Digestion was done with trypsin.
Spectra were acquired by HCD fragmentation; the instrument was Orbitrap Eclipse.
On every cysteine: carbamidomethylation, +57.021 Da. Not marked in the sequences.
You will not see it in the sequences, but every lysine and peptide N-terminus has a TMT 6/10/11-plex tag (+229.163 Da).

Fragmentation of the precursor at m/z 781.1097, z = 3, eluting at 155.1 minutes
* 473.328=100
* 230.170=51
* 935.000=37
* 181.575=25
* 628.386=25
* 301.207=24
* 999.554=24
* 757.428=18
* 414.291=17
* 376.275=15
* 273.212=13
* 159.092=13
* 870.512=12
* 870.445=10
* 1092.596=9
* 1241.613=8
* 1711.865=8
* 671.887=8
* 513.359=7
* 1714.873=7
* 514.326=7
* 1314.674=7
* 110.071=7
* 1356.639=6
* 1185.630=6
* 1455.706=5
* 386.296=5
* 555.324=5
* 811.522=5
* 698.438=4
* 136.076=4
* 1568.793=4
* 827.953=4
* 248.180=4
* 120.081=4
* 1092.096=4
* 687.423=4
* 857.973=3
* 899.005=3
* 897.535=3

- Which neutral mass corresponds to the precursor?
  Neutral mass = 3 × (m/z − 1.00728) = 2340.307 Da.

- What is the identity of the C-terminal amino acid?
  Residue: lysine (K).

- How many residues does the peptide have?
  16 amino acid residues.

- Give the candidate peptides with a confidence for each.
  ALVDELEWEIARVDPK, 99%

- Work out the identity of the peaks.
  y1+ 376.275 | y2+ 473.328 | y4+ 687.423 | y7++ 514.326 | y9++ 671.887 | b1+ 301.207 | b2+ 414.291 | b3+ 513.359 | b4+ 628.386 | b5+ 757.428 | b6+ 870.512 | b7+ 999.554 | b8+ 1185.630 | b9+ 1314.674 | b12++ 827.953 | b14++ 935.000 | y6-NH3+ 897.535 | a1+ 273.212 | a2+ 386.296 | W immonium 159.092 | whole tag 230.170

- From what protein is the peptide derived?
  Protein canopy homolog 2 (Cnpy2, Q9QXT0), residues 33 to 48.

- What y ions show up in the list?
  y1, y2, y4, y7 and y9.